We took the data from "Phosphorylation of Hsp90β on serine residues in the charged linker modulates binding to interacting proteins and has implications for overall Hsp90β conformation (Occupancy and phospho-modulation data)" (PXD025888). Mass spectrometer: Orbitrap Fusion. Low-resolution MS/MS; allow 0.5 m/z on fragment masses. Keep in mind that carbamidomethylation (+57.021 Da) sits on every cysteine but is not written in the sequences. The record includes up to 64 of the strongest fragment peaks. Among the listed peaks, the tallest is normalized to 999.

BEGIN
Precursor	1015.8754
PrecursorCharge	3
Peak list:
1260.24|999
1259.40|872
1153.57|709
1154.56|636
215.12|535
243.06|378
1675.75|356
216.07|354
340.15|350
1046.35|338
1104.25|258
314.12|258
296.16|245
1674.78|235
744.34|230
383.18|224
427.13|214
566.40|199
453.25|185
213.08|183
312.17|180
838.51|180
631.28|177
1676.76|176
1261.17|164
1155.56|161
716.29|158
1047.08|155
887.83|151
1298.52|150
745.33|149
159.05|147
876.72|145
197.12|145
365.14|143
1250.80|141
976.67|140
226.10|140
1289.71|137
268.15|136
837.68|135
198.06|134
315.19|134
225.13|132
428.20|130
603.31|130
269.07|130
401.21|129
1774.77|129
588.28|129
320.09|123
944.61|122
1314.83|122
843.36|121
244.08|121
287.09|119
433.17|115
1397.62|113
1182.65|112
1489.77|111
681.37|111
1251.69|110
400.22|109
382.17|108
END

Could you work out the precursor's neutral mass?
3044.604 Da, from (m/z − 1.00728) × 3.

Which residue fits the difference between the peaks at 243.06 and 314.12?
They sit 71.06 apart, and that matches alanine (A) (residue mass 71.04).

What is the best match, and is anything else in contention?
ELASQPDVDGFLVGGASLK[+8.0142]PEFVDIINAK[+8.0142], high

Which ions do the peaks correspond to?
y2+ 226.10 | y3+ 340.15 | y4+ 453.25 | y5+ 566.40 | y6+ 681.37 | y10+ 1153.57 | y11+ 1289.71 | y13+ 1489.77 | y16+ 1674.78 | y17++ 887.83 | y20++ 1046.35 | y24++ 1259.40 | b2+ 243.06 | b3+ 314.12 | b4+ 401.21 | b2-H2O+ 225.13 | b3-H2O+ 296.16 | b4-H2O+ 383.18 | a2+ 215.12 | y10+ iso1 1154.56

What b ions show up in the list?
b2, b3 and b4.

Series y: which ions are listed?
y2, y3, y4, y5, y6, y10, y11, y13, y16, y17, y20 and y24.